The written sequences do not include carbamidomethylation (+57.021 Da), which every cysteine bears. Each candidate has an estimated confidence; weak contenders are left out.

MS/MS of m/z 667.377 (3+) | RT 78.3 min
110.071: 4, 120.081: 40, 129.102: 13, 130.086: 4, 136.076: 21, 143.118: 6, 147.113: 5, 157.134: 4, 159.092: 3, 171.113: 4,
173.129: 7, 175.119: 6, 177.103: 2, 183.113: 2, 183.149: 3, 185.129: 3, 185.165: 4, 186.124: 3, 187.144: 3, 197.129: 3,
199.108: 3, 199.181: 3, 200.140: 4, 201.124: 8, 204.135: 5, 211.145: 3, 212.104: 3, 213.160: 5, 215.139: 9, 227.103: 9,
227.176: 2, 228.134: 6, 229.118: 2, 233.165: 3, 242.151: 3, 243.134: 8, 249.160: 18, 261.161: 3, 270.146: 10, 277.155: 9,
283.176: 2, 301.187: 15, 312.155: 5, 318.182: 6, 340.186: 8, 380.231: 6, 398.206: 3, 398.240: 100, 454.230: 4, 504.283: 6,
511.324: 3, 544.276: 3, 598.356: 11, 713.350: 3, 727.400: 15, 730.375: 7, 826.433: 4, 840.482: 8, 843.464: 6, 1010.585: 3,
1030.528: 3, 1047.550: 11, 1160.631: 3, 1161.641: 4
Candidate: YILNPEIFGILESIPPGK
Match confidence: almost certain
Calculated mass: 1999.1030 Da
Backbone bonds with an ion: 14 of 17
Interpreted peaks: imm. F = 120.081, y1-18 = 129.102, y1-17 = 130.086, imm. Y = 136.076, int GI-28 = 143.118, y1 = 147.113, int GI = 171.113, int SI-28 = 173.129, int SI-18 = 183.113, int IP-28 = 183.149, y2-18 = 186.124, int PE-28 = 199.108, int IL-28 = 199.181, int LN-28 = 200.140, int SI = 201.124, y2 = 204.135, int IP = 211.145, int NP = 212.104, int EI-28 = 215.139, int PE = 227.103, int IL = 227.176, int LN = 228.134, int IF-28 = 233.165, int EI = 243.134, a2 = 249.160, int IF = 261.161, b2 = 277.155, y3-18 = 283.176, y3 = 301.187, int IFG = 318.182, int PEI = 340.186, y4-18 = 380.231, y4 = 398.240, int LNPE = 454.230, b4 = 504.283, y5 = 511.324, int PEIFG = 544.276, y6 = 598.356, b6-17 = 713.350, y7 = 727.400, b6 = 730.375, b7-17 = 826.433, y8 = 840.482, b7 = 843.464, y10 = 1010.585, b9-17 = 1030.528, b9 = 1047.550, b10 = 1160.631, b10 M+1 = 1161.641

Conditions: Cleaved with trypsin. Mass spectrometer: Orbitrap Exploris 480. Fragmentation method: HCD.